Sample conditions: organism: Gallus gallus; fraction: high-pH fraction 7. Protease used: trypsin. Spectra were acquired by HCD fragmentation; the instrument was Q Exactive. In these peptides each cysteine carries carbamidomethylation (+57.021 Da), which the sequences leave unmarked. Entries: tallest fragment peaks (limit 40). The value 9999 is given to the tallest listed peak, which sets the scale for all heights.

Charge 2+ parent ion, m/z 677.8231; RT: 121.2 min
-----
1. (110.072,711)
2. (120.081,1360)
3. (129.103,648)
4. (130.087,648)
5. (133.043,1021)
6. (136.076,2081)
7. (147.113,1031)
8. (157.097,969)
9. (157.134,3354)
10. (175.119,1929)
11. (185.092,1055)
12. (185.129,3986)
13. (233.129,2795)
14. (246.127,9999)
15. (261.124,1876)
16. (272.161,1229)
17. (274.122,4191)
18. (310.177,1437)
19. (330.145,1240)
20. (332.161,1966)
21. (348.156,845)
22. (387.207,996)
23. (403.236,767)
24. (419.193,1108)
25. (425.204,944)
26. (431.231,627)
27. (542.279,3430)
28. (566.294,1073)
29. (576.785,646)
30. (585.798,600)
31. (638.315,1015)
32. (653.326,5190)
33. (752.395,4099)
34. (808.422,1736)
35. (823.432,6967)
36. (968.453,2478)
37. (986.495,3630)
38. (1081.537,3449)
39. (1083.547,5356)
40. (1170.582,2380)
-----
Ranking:
  CILCGINVDYK | probable
PTMs: only the fixed ones; Calculated mass: 1353.6421 Da; Error: -7.7 ppm; Intensity explained: 35%; Cleavages seen: 7 of 10; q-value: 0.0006; Organism: Gallus gallus; Residues whose order the peaks leave open: C1-I2, G5-I6, N7-V8
Fragment matches: 129.103 (y_1-H2O), 130.087 (y_1-NH3), 133.043 (a_1), 136.076 (imm(Y)), 147.113 (y_1), 246.127 (a_2), 274.122 (b_2), 310.177 (y_2), 387.207 (b_3), 425.204 (y_3), 638.315 (y_5), 808.422 (y_7), 968.453 (y_8), 1081.537 (y_9)
Looks chimeric with: ALSPYAVSYLDR, 2+, precursor 677.86. Ions: 175.119 (y_1), 185.129 (b_2), 272.161 (b_3), 566.294 (y_4), 653.326 (y_5), 752.395 (y_6), 823.432 (y_7), 986.495 (y_8), 1083.547 (y_9), 1170.582 (y_10)